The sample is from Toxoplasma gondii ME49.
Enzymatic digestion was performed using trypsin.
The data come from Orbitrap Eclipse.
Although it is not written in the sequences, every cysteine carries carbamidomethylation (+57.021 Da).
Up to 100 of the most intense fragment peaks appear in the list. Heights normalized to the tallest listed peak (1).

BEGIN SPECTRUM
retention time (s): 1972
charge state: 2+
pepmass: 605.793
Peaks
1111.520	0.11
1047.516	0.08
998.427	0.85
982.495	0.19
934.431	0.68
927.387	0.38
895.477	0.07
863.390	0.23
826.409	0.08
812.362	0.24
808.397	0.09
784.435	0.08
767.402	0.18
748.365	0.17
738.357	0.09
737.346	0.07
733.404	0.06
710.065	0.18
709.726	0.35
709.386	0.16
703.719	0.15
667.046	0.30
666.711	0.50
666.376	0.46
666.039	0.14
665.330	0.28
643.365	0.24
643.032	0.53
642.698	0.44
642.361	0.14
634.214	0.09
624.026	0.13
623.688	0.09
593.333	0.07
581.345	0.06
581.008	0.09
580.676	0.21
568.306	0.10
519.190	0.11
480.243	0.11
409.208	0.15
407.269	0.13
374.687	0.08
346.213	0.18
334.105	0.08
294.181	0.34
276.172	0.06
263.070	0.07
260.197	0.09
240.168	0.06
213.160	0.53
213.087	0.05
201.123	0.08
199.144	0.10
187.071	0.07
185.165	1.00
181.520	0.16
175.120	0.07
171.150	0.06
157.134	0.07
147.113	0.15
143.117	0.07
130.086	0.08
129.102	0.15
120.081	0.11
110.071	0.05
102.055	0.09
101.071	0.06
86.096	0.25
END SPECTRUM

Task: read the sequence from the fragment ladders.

Precursor at m/z 605.793 and 2+, hence neutral mass 1209.571 Da.

y ladder from the C-terminus, baseline water + proton = 19.018:
y1 147.113: +128.095 = K
y2 294.181: +147.068 = F
y3 409.208: +115.027 = D
y4 480.243: +71.035 = A
y6 665.330: +185.087 = possibly A + N, or G + Q (order not shown)
y7 812.362: +147.032 = M(+15.99)
y8 927.387: +115.025 = D
y9 998.427: +71.040 = A
y10 1111.520: +113.093 = L/I
Delta (MH+ - last y): 99.06 = V

So far the sequence reads VLADM[Oxidation][185.087 Da]ADFK, with masses in place of the unread parts. Read L as L or I.

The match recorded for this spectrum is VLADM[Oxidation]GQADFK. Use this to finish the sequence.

185.087: GQ, 185.080 by calculation
Peptide mass: 1209.570 Da (calculated).

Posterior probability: 0.99
Annotated peaks: 86.10 -> imm(L/I); 101.07 -> imm(Q); 120.08 -> imm(F); 129.10 -> y1-H2O; 130.09 -> y1-NH3; 147.11 -> y1; 185.17 -> a2; 213.16 -> b2; 276.17 -> y2-H2O; 294.18 -> y2; 334.11 -> int. ADM[Oxidation]; 409.21 -> y3; 480.24 -> y4; 665.33 -> y6; 748.37 -> y7-CH4SO; 812.36 -> y7; 863.39 -> y8-CH4SO; 927.39 -> y8; 934.43 -> y9-CH4SO; 998.43 -> y9; 1047.52 -> y10-CH4SO; 1111.52 -> y10